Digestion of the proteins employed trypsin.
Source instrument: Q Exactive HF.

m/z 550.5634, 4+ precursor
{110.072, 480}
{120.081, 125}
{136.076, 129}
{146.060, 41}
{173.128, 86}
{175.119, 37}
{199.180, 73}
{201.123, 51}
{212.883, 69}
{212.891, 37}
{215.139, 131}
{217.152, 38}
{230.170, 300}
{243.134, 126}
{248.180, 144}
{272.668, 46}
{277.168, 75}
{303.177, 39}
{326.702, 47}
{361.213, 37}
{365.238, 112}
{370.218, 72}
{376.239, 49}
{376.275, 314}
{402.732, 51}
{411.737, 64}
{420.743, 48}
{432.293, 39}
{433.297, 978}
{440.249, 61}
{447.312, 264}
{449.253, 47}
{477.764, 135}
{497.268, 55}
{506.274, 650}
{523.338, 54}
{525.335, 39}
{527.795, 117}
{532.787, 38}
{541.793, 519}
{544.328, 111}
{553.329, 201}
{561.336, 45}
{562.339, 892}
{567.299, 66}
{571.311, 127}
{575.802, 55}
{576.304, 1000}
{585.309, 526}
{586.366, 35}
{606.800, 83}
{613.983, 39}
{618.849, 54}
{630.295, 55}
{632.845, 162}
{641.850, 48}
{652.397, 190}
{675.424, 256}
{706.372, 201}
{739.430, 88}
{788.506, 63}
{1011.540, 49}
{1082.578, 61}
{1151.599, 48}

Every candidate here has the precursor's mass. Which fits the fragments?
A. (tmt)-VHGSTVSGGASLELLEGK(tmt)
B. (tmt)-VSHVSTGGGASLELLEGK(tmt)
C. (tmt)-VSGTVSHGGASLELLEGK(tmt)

(tmt)-VSHVSTGGGASLELLEGK(tmt), labeled B. How many b and y ions match? 15 for A, 22 for B and 15 for C.

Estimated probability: 0.99
Peaks accounted for: 110.072 = immonium H; 173.128 = internal SL-CO; 201.123 = internal SL; 215.139 = internal LE-CO; 217.152 = y2^2+; 230.170 = cleaved tag; 243.134 = internal LE; 272.668 = y3-H2O^2+; 277.168 = b3^2+; 326.702 = b4^2+; 361.213 = b5-H2O^2+; 370.218 = b5^2+; 376.275 = y1; 411.737 = b6-H2O^2+; 420.743 = b6^2+; 433.297 = y2; 440.249 = b7-H2O^2+; 449.253 = b7^2+; 477.764 = b8^2+; 497.268 = b9-H2O^2+; 506.274 = b9^2+; 525.335 = a3; 532.787 = b10-H2O^2+; 541.793 = b10^2+; 544.328 = y3-H2O; 553.329 = b3; 562.339 = y3; 576.304 = b11-H2O^2+; 585.309 = b11^2+; 632.845 = b12-H2O^2+; 641.850 = b12^2+; 652.397 = b4; 675.424 = y4; 706.372 = b13^2+; 739.430 = b5; 788.506 = y5; 1011.540 = b9; 1082.578 = b10; 1151.599 = b11-H2O